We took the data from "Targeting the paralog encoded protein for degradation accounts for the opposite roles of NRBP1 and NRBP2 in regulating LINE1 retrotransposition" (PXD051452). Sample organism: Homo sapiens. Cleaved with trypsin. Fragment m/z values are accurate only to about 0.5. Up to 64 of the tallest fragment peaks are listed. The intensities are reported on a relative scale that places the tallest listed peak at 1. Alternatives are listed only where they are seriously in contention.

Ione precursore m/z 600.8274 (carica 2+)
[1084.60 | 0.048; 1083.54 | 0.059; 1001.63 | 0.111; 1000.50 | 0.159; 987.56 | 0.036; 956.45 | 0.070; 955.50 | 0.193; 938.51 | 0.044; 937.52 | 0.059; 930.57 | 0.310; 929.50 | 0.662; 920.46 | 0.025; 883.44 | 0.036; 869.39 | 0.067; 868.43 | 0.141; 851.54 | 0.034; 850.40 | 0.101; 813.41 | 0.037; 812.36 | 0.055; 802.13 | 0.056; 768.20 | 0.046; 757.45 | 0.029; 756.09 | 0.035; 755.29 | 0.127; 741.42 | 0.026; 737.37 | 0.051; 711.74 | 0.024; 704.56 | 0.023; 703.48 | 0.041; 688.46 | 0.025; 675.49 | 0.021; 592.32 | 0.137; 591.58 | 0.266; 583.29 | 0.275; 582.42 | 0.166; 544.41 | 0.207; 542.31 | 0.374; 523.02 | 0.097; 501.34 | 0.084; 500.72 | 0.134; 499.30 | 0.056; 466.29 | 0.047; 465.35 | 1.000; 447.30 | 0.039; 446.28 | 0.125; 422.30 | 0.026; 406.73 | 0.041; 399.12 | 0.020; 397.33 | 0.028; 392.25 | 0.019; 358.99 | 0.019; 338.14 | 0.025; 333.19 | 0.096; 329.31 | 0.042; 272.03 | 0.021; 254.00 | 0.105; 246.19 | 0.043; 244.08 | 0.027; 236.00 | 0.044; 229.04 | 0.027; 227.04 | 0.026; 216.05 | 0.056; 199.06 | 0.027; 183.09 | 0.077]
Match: (+42.01)-ASAPESGLLSKV - 0.70; alternatively another sequence or form - 0.30
Peak labels:
| m/z | ion |
|---|---|
| 183.09 | b2-H2O |
| 229.04 | y2-NH3 |
| 244.08 | a3 |
| 246.19 | y2 |
| 254.00 | b3-H2O |
| 272.03 | b3 |
| 333.19 | y3 |
| 446.28 | y4 |
| 447.30 | y4 isotope |
| 465.35 | y9++ |
| 500.72 | y10++ |
| 542.31 | b11++ or y5-NH3 |
| 544.41 | y11++ |
| 591.58 | precursor-H2O++ |
| 703.48 | y7 |
| 704.56 | y7 isotope |
| 737.37 | b8-H2O |
| 755.29 | b8 |
| 756.09 | b8 isotope |
| 850.40 | b9-H2O |
| 851.54 | b9-H2O isotope |
| 868.43 | b9 |
| 869.39 | b9 isotope |
| 929.50 | y9 |
| 930.57 | y9 isotope |
| 937.52 | b10-H2O |
| 938.51 | b10-H2O isotope |
| 955.50 | b10 |
| 956.45 | b10 isotope |
| 1000.50 | y10 |
| 1001.63 | y10 isotope |
| 1083.54 | b11 |
| 1084.60 | b11 isotope |